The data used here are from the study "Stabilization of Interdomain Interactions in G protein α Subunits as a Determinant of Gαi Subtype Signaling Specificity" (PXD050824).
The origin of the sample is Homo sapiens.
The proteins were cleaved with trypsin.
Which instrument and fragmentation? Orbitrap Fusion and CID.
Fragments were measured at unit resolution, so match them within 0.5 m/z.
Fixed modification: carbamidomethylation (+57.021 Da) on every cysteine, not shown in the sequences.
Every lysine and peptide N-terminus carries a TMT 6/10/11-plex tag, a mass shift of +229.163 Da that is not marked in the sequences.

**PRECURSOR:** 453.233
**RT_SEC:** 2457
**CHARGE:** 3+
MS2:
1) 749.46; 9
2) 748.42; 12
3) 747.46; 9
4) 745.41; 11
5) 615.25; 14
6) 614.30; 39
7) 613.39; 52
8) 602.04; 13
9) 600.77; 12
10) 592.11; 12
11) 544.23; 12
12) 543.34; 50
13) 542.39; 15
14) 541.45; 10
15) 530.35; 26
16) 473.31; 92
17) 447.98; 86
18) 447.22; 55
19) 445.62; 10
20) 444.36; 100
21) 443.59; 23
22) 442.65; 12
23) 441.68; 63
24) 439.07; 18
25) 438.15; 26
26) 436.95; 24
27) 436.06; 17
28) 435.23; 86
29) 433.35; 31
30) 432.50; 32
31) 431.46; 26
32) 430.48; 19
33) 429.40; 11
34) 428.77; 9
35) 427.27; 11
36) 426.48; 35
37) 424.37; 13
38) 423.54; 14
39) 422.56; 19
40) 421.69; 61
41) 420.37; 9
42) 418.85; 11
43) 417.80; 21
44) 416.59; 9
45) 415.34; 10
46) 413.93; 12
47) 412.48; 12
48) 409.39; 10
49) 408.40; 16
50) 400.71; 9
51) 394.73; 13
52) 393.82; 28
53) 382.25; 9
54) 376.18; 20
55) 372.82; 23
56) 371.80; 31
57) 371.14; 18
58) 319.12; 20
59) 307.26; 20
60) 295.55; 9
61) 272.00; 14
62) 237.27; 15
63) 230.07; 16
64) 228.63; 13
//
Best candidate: SPQAMASHGSR, confident, 99%
PTMs: only the fixed ones
Formula: C52[13C]4H93N18[15N]O18S
Calculated monoisotopic mass: 1356.6771 Da
Cleavages seen: 4 of 10
Protein: Protocadherin Fat 4 (FAT4, Q6V0I7)
Protein positions: 4755-4765
Measured neutral mass: 1356.677 Da
Ions assigned: 319.12 (y(3)), 408.40 (b(6)²⁺), 447.22 (precursor-H2O³⁺), 542.39 (b(3)), 543.34 (y(5)), 544.23 (y(5) isotope), 613.39 (b(4)), 745.41 (y(7))